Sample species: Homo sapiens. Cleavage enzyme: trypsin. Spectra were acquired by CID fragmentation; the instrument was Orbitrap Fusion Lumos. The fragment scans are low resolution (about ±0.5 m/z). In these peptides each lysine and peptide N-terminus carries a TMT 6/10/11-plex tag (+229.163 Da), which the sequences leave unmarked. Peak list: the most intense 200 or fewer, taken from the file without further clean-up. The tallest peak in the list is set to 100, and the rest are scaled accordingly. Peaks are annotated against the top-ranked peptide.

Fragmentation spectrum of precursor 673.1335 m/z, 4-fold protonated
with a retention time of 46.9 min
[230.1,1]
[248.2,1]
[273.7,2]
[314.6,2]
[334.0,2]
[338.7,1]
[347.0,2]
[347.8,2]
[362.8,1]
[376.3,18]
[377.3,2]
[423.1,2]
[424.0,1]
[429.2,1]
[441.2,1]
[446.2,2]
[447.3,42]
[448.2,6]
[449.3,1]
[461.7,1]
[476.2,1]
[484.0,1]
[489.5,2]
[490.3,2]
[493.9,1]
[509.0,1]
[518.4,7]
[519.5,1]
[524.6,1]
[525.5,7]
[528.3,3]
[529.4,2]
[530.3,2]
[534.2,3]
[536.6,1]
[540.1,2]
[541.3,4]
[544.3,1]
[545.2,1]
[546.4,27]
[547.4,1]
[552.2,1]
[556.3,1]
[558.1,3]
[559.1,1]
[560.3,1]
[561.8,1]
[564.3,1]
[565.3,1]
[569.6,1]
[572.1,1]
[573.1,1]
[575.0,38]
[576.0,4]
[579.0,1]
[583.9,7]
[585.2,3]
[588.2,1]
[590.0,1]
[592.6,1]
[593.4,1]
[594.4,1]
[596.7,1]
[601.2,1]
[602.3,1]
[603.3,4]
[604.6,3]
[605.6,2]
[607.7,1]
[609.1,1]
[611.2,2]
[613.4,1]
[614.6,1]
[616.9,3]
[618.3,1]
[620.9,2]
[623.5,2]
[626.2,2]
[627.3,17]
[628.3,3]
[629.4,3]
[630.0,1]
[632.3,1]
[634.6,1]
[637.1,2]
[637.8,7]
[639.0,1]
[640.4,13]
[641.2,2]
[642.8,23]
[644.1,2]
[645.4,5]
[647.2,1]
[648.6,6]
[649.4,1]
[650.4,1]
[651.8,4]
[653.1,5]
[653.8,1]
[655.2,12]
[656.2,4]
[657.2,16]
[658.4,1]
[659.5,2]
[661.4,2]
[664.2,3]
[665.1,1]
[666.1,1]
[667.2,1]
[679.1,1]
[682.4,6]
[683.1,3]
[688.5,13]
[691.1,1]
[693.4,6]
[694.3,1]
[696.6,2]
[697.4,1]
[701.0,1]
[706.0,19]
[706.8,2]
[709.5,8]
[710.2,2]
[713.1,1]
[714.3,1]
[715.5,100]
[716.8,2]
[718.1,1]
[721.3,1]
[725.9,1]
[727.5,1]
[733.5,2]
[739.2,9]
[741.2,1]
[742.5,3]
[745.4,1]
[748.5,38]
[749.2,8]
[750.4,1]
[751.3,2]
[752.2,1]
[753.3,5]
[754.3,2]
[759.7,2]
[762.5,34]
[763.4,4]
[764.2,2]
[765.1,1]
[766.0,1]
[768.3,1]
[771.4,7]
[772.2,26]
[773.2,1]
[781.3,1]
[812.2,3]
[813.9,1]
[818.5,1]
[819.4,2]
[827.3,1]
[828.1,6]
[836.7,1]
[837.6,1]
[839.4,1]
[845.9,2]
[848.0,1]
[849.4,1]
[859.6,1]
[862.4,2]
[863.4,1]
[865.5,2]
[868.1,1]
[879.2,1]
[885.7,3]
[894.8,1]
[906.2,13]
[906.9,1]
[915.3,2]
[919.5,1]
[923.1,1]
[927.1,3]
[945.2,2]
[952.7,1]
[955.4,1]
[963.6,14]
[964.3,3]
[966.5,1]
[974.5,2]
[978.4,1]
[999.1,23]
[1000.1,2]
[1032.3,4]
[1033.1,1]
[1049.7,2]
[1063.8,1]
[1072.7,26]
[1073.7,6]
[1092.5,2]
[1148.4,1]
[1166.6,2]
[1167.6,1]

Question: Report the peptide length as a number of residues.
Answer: The peptide is 20 residues long.

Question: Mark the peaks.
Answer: [(376.3, "y1"), (377.3, "y1 13C"), (447.3, "y2"), (448.2, "y2 13C"), (546.4, "y3"), (547.4, "y3 13C"), (575.0, "y8(2+)"), (627.3, "b4"), (628.3, "b4 13C"), (640.4, "b10(2+)"), (688.5, "y16(3+)"), (693.4, "y4"), (694.3, "y4 13C"), (706.0, "y10(2+)"), (715.5, "y17-H2O(3+) or b17(3+)"), (762.5, "y11(2+)"), (812.2, "y12(2+)"), (906.2, "b14(2+)"), (927.1, "y14(2+)"), (963.6, "b15(2+)"), (999.1, "b16(2+)"), (1032.3, "y16(2+)"), (1072.7, "b17(2+) or y17-H2O(2+)")]

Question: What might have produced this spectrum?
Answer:
1) GQLVPLETVLDM(ox)LRDAM(ox)VAK | 0.99

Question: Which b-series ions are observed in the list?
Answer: b4, b10, b14, b15 and b16.

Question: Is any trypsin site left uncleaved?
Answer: Yes: after R14 (1 in all).

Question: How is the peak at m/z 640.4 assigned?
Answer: The peak at m/z 640.4 belongs to b10(2+), i.e. the first 10 residues (GQLVPLETVL), charge 2+.

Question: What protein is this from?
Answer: Adenylate kinase isoenzyme 1 (AK1, P00568), residues 64 to 83.